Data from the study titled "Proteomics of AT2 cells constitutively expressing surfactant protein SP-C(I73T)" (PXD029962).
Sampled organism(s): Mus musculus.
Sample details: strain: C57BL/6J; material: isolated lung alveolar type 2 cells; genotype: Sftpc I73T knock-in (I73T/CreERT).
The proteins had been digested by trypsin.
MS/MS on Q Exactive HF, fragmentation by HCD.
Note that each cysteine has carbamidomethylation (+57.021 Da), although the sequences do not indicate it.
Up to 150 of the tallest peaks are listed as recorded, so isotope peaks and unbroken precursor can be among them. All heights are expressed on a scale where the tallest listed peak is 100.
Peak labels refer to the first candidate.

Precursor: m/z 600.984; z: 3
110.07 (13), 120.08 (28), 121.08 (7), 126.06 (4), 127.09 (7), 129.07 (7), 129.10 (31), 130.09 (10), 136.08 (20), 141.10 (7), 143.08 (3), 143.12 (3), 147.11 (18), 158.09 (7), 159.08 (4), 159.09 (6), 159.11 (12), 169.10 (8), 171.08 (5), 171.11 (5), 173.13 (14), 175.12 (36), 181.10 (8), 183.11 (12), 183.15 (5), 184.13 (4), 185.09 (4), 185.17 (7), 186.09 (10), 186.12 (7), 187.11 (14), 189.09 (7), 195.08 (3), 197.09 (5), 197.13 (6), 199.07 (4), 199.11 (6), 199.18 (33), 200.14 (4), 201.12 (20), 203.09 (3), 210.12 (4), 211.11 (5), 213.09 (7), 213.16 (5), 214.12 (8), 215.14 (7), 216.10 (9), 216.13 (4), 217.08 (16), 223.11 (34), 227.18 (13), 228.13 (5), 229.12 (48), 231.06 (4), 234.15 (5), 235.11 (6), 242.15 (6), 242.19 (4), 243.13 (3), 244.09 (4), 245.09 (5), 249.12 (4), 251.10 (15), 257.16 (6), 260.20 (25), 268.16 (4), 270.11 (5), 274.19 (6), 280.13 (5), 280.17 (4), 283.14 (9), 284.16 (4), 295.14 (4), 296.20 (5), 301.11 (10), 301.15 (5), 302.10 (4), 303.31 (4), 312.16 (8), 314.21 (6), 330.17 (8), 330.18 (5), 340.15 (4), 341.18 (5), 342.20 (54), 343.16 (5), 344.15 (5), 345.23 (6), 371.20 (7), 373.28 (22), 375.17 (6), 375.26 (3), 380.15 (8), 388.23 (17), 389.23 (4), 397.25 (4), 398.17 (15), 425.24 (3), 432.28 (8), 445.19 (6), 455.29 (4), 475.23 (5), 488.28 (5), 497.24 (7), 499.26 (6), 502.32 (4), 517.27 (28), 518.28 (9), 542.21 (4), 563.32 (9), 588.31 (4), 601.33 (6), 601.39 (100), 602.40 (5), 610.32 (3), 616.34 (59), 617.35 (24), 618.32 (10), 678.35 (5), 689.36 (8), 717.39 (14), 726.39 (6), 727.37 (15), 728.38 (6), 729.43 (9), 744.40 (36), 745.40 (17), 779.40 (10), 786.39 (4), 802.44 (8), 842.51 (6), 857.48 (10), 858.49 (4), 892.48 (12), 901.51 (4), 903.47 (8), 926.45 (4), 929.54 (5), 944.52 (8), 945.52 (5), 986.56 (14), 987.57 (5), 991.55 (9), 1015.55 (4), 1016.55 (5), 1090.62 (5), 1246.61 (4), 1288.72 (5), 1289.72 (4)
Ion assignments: 175.12: y1; 274.19: y2; 388.23: y3; 517.27: y4; 616.34: y5; 744.40: y6; 857.48: y7; 944.52: y8; 1015.55: y9; 227.18: b2; 314.21: b3; 786.39: b7; 158.09: y1-NH3; 257.16: y2-NH3; 371.20: y3-NH3; 499.26: y4-H2O; 726.39: y6-H2O; 727.37: y6-NH3; 296.20: b3-H2O; 425.24: b4-H2O; 926.45: b9-H2O; 199.18: a2; 302.10: int DDA; 312.16: int LSE-H2O; 330.17: int LSE; 343.16: int VEN; 344.15: int LDD; 445.19: int SELD; 389.23: y3 iso1; 518.28: y4 iso1; 617.35: y5 iso1; 728.38: y6-NH3 iso1; 745.40: y6 iso1; 858.49: y7 iso1; 945.52: y8 iso1; 1016.55: y9 iso1
ID: LLSELDDASLQVENVR
Est. probability: 0.99
Chemical formula: C76H129N21O29
Theoretical neutral mass: 1799.9265 Da
Share of listed intensity explained: 29%
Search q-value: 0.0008
Source protein: Utrophin (Utrn, E9Q6R7)